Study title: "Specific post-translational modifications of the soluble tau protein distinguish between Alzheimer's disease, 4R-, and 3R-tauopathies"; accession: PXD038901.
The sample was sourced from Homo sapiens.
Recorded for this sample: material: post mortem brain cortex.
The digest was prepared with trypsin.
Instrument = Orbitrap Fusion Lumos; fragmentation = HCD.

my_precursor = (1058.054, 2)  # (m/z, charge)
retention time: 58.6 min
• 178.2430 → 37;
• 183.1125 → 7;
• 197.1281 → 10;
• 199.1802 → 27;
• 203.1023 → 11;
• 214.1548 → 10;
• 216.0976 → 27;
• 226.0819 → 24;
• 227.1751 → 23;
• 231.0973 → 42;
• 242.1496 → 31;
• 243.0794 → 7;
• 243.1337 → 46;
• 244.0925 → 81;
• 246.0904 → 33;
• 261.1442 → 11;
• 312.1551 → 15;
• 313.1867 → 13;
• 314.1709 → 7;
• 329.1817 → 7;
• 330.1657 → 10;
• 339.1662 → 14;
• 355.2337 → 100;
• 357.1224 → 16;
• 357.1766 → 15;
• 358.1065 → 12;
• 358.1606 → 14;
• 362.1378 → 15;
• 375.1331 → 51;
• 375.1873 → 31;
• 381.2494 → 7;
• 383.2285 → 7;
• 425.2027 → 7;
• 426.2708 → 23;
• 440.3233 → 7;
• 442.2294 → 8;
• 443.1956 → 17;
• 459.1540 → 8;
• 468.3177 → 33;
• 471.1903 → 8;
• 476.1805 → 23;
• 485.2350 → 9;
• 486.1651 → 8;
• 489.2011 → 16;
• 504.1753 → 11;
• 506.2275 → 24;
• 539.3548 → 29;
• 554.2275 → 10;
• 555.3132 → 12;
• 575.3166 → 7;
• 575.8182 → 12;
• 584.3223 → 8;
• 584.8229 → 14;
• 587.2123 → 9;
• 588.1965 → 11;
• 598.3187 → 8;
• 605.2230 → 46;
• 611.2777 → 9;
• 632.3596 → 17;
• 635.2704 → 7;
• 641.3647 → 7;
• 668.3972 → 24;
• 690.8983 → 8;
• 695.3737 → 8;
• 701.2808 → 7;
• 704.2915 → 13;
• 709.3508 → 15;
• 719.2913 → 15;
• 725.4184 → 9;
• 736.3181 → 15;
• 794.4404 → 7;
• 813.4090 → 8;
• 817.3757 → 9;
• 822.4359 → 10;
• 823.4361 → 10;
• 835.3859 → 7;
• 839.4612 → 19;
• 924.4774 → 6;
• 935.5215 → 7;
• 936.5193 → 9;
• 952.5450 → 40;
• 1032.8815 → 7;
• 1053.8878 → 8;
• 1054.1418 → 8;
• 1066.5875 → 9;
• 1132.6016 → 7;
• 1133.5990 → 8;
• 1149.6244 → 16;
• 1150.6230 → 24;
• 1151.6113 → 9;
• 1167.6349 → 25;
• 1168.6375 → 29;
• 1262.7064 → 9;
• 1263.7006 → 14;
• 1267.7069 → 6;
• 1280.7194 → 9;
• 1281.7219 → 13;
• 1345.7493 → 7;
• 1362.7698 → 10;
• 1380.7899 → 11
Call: LIQLAEGNLNTLVTEMNEL (confidence 99%)
Molecular formula: C91H155N23O32S
Calculated mass: 2114.0929 Da
Explained intensity: 54%
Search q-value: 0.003
Protein: Laminin subunit alpha-2 (LAMA2, P24043)
Peak labels:
ion	m/z
a2	199.1802
b2	227.1751
y2-H2O	243.1337
y2	261.1442
int(VTE-H2O)	312.1551
int(QLA)	313.1867
int(LAE)	314.1709
int(LNT)	329.1817
int(VTE)	330.1657
b3	355.2337
int(EMN-H2O)	357.1224
y3-H2O	357.1766
y3-NH3	358.1606
int(TEM)	362.1378
int(EMN)	375.1331
y3	375.1873
int(IQLA)	426.2708
a4	440.3233
int(QLAE)	442.2294
b4	468.3177
int(TEMN)	476.1805
y4-NH3	489.2011
int(EMNE)	504.1753
y4	506.2275
b5	539.3548
y5	635.2704
b6	668.3972
y6-NH3	719.2913
b7	725.4184
y6	736.3181
y7-H2O	817.3757
b8-NH3	822.4359
b8-NH3 isotope	823.4361
y7	835.3859
b8	839.4612
b9-NH3	935.5215
b9	952.5450
b10	1066.5875
b11-H2O	1149.6244
b11	1167.6349
b11 isotope	1168.6375
b12-H2O	1262.7064
b12-NH3	1263.7006
b12	1280.7194
b12 isotope	1281.7219
b13-NH3	1362.7698